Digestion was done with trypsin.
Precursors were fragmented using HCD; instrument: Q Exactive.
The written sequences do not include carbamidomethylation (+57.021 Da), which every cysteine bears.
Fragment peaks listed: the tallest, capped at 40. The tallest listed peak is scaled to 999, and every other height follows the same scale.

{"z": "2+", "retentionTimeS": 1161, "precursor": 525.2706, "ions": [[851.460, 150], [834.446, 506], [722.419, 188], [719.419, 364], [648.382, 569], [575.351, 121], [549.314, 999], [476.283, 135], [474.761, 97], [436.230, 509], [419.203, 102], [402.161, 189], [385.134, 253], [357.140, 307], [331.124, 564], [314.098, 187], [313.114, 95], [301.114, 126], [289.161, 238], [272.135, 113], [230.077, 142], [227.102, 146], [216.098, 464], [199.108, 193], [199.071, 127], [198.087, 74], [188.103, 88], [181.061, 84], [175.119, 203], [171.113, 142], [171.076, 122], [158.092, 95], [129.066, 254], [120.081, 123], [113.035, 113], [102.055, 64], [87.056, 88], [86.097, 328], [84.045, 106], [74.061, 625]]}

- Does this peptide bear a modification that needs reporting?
  No, nothing to report.

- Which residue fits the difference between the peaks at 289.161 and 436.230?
  Subtraction gives 147.069, which matches the residue mass of phenylalanine (F) (147.068).

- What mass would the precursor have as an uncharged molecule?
  With 1.00728 as the proton mass, (m/z − 1.00728) × 2 = 1048.527 Da.

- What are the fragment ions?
  y(1)+ (175.119) | y(3)+ (289.161) | y(4)+ (436.230) | y(5)+ (549.314) | y(6)+ (648.382) | y(7)+ (719.419) | y(8)+ (834.446) | b(2)+ (216.098) | b(3)+ (331.124) | b(4)+ (402.161) | y(1)-NH3+ (158.092) | y(3)-NH3+ (272.135) | y(4)-NH3+ (419.203) | b(2)-H2O+ (198.087) | b(2)-NH3+ (199.071) | b(3)-H2O+ (313.114) | b(3)-NH3+ (314.098) | b(4)-NH3+ (385.134) | a(1)+ (74.061) | a(2)+ (188.103) | int AV (171.113) | int ND (230.077) | int NDA (301.114) | imm(L/I) (86.097) | imm(N) (87.056) | imm(F) (120.081)

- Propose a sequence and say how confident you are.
  TNDAVLFGGR (99%)
Likely interfering peptide: TPEFVSTIR/2 at m/z 525.29, with b(2)+ (199.108) | y(4)+ (476.283) | y(5)+ (575.351) | y(6)+ (722.419) | y(7)+ (851.460)